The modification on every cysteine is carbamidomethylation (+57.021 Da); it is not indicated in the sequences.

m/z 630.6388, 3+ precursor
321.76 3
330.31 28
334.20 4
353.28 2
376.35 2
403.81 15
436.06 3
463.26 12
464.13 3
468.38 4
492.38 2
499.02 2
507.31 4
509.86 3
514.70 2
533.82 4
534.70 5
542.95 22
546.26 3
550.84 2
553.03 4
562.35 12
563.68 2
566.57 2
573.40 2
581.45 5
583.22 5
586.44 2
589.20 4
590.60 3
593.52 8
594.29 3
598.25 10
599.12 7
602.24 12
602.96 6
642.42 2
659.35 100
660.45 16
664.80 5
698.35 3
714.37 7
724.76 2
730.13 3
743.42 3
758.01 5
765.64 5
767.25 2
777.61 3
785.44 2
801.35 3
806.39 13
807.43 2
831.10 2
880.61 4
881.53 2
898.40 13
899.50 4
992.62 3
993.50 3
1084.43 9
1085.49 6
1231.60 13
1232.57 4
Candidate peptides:
#1 PRVDDDSLGEFPVSNSR, probability 0.99
Modified residues: none | Theoretical neutral mass: 1888.8915 Da | Mass error: +1.6 ppm | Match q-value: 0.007 | Protein match: Zinc finger protein ubi-d4 (Dpf2, Q61103) | Position in protein: 136-152 | Precursor neutral mass: 1888.895 Da | Peptide ends: one end was not made by the enzyme | Order not shown by the fragments: R2-V3, G9-E10, N15-R17
Interpreted peaks: y6²⁺ = 330.31, b3 = 353.28, y7²⁺ = 403.81, y4 = 463.26, y4 13C = 464.13, b10²⁺ = 542.95, y5 = 562.35, b5 = 583.22, y16³⁺ = 598.25, y6 = 659.35, y6 13C = 660.45, b12²⁺ = 664.80, b6 = 698.35, b13²⁺ = 714.37, b14²⁺ = 758.01, b7 = 785.44, y7 = 806.39, y7 13C = 807.43, b8 = 898.40, b8 13C = 899.50, y9 = 992.62, y9 13C = 993.50, b10 = 1084.43, b10 13C = 1085.49, b11 = 1231.60, b11 13C = 1232.57

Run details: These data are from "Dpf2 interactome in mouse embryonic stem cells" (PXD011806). The sample was taken from Mus musculus. Sample conditions: strain: E14; material: embryonic stem cells; extract: formaldehyde cross-linked FLAG affinity purification eluate, all gel bands. Digested with trypsin. The peptide ions were fragmented by CID; the mass spectrometer was LTQ Orbitrap Velos. Fragment tolerance: 0.5 m/z.